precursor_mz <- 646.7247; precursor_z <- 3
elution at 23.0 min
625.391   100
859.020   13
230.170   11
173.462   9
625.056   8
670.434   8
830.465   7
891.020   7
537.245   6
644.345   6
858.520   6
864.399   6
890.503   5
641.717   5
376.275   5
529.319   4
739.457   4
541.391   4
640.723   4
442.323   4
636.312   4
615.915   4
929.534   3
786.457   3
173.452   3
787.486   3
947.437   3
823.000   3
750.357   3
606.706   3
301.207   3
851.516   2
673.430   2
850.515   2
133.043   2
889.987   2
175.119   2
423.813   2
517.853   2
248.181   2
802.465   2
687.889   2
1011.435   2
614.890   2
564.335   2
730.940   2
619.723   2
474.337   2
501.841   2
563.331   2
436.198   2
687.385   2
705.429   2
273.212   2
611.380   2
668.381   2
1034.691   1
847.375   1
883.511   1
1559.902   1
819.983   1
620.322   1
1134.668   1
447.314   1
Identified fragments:
y1: 376.275
y3++: 423.813
y4++: 474.337
y5: 1034.691
y5++: 517.853
y8++: 705.429
b1: 301.207
b3: 529.319
b4: 644.345
y8-CH4SO++: 673.430
a1: 273.212
prec-CH4SO+++: 625.391
prec-H2O+++: 640.723
tag ion: 230.170
Proposed peptide: [TMT6plex]-ALDDM[Oxidation]ISTLK[TMT6plex]K[TMT6plex]
Certainty: very likely, 90%
PTMs: a TMT 6/10/11-plex tag on the N-terminus, oxidation on M5, a TMT 6/10/11-plex tag on K10 and a TMT 6/10/11-plex tag on K11
Monoisotopic mass: 1937.1476 Da
Error: +2.4 ppm
From protein: T-complex protein 1 subunit gamma (CCT3, P49368)
Position in protein: 129-139
Neutral mass: 1937.152 Da
Residues whose order the peaks leave open: L2-D3, M5-I6, L9-K10
Apparently also in the isolation window: [TMT6plex]-LVVEC[Carbamidomethyl]VM[Oxidation]NNVTC[Carbamidomethyl]TR/3 at m/z 647.33, with y1 175.119, y3 436.198, b2 442.323, y4 537.245, b3 541.391, y5 636.312, b4 670.434, y6 750.357, b5 830.465, y7 864.399, b6 929.534, y8 1011.435

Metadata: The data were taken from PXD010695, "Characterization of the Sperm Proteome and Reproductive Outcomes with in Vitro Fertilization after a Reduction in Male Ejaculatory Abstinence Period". The sample was taken from Homo sapiens. The sample was digested using trypsin. Fragmentation by HCD; spectra measured on Orbitrap Fusion.